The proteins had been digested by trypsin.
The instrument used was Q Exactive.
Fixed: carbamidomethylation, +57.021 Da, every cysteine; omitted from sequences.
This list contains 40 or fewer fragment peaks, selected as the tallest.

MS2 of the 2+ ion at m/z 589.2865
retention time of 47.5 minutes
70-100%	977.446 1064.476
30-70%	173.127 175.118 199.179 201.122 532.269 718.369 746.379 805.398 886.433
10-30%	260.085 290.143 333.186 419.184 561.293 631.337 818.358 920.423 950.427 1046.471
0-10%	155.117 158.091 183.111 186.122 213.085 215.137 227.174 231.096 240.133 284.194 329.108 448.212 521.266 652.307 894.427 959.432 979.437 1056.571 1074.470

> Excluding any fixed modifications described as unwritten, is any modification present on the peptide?
No modification to report.

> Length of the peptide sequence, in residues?
Its length is 11 residues.

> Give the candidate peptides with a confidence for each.
LSGDSSVLEDR (firm, 99%)

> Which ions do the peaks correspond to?
y1-17 (158.091) | a2 (173.127) | y1 (175.118) | b2-18 (183.111) | b2 (201.122) | b3-18 (240.133) | internal SGD (260.085) | y2 (290.143) | y3 (419.184) | y4 (532.269) | y5 (631.337) | y6 (718.369) | y7 (805.398) | y8 (920.423) | y9-18 (959.432) | y9 (977.446) | y10-18 (1046.471) | y10 (1064.476)

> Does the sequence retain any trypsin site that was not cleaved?
Count: 0.

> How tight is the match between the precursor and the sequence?
Since the calculated m/z is 589.2884, the error works out to -3.2 ppm.

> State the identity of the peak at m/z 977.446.
The ion at m/z 977.446 is y9, corresponding to the last 9 residues (GDSSVLEDR), charge 1+.